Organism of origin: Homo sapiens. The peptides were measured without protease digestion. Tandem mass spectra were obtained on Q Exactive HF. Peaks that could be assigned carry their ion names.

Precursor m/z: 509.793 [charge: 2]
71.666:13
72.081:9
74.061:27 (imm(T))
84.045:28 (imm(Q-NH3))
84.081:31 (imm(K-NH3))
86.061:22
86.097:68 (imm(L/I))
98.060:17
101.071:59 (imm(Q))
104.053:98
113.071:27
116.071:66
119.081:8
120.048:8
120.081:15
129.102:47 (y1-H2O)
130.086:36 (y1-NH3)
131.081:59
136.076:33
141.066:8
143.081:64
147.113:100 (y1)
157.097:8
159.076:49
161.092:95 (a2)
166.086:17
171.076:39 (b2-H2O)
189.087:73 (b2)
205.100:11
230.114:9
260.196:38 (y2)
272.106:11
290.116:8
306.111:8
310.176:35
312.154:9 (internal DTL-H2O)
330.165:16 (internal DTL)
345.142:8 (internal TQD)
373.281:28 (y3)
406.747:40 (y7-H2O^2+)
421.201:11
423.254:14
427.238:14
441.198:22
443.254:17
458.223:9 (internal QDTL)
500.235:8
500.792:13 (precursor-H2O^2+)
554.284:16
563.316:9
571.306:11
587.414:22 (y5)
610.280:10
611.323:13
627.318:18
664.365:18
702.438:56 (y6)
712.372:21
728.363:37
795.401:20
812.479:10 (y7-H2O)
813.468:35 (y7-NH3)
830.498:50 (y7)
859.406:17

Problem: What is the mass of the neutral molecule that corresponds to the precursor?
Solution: Applying (m/z − 1.00728) × 2 yields 1017.571 Da.

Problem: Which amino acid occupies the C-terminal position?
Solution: Lysine, K.

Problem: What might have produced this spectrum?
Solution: STQDTLLIK (confidence 99%)

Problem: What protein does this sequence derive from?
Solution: Matrix-remodeling-associated protein 5 (MXRA5, Q9NR99), residues 1049 to 1057.

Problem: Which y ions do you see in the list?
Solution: y1, y2, y3, y5, y6 and y7.